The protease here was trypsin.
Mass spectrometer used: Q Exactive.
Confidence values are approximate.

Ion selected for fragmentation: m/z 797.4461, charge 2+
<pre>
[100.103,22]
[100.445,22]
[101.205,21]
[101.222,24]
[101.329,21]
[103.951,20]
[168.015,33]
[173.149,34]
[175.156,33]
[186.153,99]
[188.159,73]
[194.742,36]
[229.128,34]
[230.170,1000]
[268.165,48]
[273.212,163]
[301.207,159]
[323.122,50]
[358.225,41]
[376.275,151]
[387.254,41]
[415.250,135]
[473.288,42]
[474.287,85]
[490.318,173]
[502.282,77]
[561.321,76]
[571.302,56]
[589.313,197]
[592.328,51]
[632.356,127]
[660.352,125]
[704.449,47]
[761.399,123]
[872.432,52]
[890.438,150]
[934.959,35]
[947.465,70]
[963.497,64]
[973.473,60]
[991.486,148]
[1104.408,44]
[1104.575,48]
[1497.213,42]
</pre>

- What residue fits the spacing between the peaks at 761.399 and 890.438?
  The gap amounts to 129.039; the matching residue is glutamate (E) at residue mass 129.043.

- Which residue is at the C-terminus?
  Lysine (K).

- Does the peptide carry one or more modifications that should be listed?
  Yes, the peptide has a TMT 6/10/11-plex tag on the N-terminus and a TMT 6/10/11-plex tag on K11.

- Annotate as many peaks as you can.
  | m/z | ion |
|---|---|
| 230.170 | cleaved tag |
| 273.212 | a1 |
| 301.207 | b1 |
| 376.275 | y1 |
| 387.254 | a2 |
| 415.250 | b2 |
| 473.288 | y2-17 |
| 474.287 | a3 |
| 490.318 | y2 |
| 502.282 | b3 |
| 561.321 | a4 |
| 571.302 | b4-18 |
| 589.313 | b4 |
| 632.356 | a5 |
| 660.352 | b5 |
| 704.449 | y4 |
| 761.399 | b6 |
| 872.432 | b7-18 |
| 890.438 | b7 |
| 963.497 | a8 |
| 973.473 | b8-18 |
| 991.486 | b8 |
| 1104.575 | b9 |

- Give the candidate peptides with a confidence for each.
  [+229.1629]-ANSSATETINK[+229.1629] 99%

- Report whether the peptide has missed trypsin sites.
  No, none.

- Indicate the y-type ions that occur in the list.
  y1, y2 and y4.

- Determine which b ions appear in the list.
  b1, b2, b3, b4, b5, b6, b7, b8 and b9.